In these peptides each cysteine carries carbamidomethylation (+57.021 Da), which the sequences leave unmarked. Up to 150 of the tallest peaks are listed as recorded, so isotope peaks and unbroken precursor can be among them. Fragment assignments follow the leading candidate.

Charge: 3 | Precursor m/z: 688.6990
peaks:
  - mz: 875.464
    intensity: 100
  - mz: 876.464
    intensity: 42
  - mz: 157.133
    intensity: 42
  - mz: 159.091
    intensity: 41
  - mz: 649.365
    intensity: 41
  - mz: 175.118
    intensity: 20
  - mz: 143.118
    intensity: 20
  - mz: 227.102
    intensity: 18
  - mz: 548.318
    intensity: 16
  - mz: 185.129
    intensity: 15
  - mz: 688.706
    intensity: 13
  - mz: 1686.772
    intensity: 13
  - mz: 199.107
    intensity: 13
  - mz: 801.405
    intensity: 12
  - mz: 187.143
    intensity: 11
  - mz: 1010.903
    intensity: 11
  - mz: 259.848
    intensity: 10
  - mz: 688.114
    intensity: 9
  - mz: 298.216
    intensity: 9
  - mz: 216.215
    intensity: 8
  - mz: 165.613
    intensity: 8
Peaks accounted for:
157.133 a2
159.091 immonium W
175.118 y1
185.129 b2
199.107 TP internal
227.102 PE internal
298.216 b3
548.318 y4
649.365 y5
875.464 y7
876.464 y7 isotope
Proposed peptide: ALLWTTENLFPETPYLR
Estimated probability: 90%
Backbone bonds with an ion: 6 of 16; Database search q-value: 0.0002; Stretches of unproven order: A1-L2, W4-F10, P11-E12, P14-L16

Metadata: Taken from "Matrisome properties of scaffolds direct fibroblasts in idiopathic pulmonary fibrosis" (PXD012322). Material from Homo sapiens was analysed. The study compares decellularized lung scaffolds from healthy donors and idiopathic pulmonary fibrosis (IPF) patients for biomechanics and matrisome composition. Healthy primary lung fibroblasts were repopulated onto both scaffold types in heavy SILAC medium and followed for up to 9 days, so newly made (heavy) proteins could be told apart from preexisting scaffold (light) proteins. The sample: clinical group: healthy. Proteins were proteolysed with trypsin. Spectra were acquired by HCD fragmentation; the instrument was Q Exactive.